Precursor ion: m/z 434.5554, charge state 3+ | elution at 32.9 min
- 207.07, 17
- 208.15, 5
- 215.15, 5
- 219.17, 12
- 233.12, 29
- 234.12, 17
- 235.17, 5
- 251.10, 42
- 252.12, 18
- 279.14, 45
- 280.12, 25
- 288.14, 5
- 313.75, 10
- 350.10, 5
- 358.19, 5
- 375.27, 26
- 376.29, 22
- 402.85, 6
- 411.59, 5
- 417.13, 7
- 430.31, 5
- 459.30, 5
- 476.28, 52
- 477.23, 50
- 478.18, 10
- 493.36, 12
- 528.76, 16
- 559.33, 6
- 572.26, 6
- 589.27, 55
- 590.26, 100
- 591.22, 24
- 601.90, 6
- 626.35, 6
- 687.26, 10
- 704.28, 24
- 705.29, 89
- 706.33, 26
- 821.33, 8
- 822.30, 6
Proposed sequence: VFAYDFEGK[+70.0419]R
Reliability: 30%
Competing matches: none close
Neutral mass: 1300.644 Da
Ion assignments: y8++ = 528.76, a2 = 219.17, y6 = 821.33, y9++ = 601.90, y4 = 559.33, y3 = 430.31

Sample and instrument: In terms of species, the sample is from Bacillus subtilis subsp. subtilis NCIB 3610 = ATCC 6051 = DSM 10. The sample: strain: NCIB 3610; material: pellicle biofilm cells; time: 28 h. For digestion, trypsin was used. Dissociation method: HCD. Fragment masses are of low resolution, good to about 0.5 m/z.